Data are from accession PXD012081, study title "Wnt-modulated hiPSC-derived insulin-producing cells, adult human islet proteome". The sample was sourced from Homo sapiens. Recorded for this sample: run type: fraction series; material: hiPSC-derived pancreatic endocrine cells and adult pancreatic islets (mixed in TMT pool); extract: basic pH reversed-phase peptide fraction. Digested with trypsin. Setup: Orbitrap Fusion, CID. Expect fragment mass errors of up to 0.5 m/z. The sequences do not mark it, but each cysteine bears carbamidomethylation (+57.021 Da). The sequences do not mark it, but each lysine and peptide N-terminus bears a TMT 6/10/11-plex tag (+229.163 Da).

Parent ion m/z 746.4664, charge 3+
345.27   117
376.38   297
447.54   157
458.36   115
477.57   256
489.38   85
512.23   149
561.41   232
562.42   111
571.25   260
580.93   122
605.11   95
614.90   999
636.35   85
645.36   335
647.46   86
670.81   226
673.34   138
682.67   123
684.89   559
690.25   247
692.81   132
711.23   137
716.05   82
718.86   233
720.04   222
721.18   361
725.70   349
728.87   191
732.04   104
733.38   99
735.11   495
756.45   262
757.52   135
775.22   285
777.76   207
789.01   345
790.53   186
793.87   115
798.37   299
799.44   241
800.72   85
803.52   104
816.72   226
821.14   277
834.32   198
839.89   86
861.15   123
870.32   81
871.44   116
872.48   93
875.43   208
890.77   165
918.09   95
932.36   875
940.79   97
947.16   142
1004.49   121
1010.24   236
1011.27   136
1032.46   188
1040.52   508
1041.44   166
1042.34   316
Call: DILLNPDKNPGLIK, 0.99
Mods: only the fixed ones
Calculated mass: 2236.3763 Da
Cleavages seen: 9 of 13
Source protein: ETS homologous factor (EHF, Q9NZC4)
Protein positions: 215-228
Protein's organism: Homo sapiens
Precursor neutral mass: 2236.377 Da
Order not shown by the fragments: L4-N5, P6-D7, P10-L12
Fragment matches:
614.90  y7 2+
684.89  b8 2+
798.37  b5
376.38  y1
756.45  y5
571.25  b3
890.77  y12 2+
947.16  y13 2+
757.52  y5 isotope
489.38  y2
870.32  y6